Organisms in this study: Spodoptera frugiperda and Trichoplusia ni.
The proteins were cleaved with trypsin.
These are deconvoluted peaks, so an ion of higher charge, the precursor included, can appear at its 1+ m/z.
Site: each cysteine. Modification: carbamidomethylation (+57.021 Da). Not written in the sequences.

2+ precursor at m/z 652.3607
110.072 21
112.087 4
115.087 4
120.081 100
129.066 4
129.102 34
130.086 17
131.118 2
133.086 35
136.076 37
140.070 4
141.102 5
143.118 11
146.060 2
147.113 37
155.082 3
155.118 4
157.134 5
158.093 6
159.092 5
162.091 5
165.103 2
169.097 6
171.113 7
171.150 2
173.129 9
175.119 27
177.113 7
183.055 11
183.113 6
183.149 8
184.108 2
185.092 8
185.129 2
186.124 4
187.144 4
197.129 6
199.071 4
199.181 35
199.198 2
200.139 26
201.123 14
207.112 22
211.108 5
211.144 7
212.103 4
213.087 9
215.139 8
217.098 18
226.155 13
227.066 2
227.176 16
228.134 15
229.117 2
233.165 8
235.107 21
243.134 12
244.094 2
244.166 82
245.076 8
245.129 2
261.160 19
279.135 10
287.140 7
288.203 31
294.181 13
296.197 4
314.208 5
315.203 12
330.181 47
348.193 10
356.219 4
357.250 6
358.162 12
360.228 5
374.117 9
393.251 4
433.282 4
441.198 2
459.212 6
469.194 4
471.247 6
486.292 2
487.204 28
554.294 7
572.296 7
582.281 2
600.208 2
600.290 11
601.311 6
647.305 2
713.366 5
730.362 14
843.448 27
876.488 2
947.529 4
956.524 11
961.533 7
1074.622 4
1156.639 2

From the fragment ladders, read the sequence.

Taking the precursor at m/z 652.3607 with its charge of 2+, we get a neutral mass of 1302.707 Da.

y series (read from the C-terminus; start 19.018, water plus a proton):
y1 147.113: +128.095 = K
y2 244.166: +97.053 = P
y3 357.250: +113.084 = L/I
y4 486.292: +129.042 = E
y5 601.311: +115.019 = D
y6 730.362: +129.051 = E
y7 843.448: +113.086 = L/I
y8 956.524: +113.076 = L/I
y10 1156.639: +200.115 = a gap (could be L/I + S, or T + V, in either order)
Remainder from the last y ion to MH+: 147.08 = F

Series: b; read from: N-terminus; start: a proton (1.007):
b2 235.107: +234.100 = a gap (could be A + Y, or F + S, or H + P, in either order)
b3 348.193: +113.086 = L/I

Joining the ladders at b 235.107 and y 1156.639: 87.02 = S

For the matched peptide, FSLILEDEIPK, the calculated mass is 1302.707 Da. These steps cannot tell L from I.

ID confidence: 0.99
Labelled peaks: 120.081 immonium F, 244.166 y2, 330.181 b3-18, 147.113 y1, 129.102 y1-18, 487.204 int. LEDE, 843.448 y7, 207.112 a2, 235.107 b2, 217.098 b2-18, 130.086 y1-17, 730.362 y6, 226.155 y2-18, 358.162 int. LED, 956.524 y8, 348.193 b3, 374.117 int. EDE, 471.247 int. ILED, 357.250 y3, 601.311 y5, 314.208 int. SLI, 296.197 int. SLI-18, 356.219 int. ILE, 486.292 y4, 1156.639 y10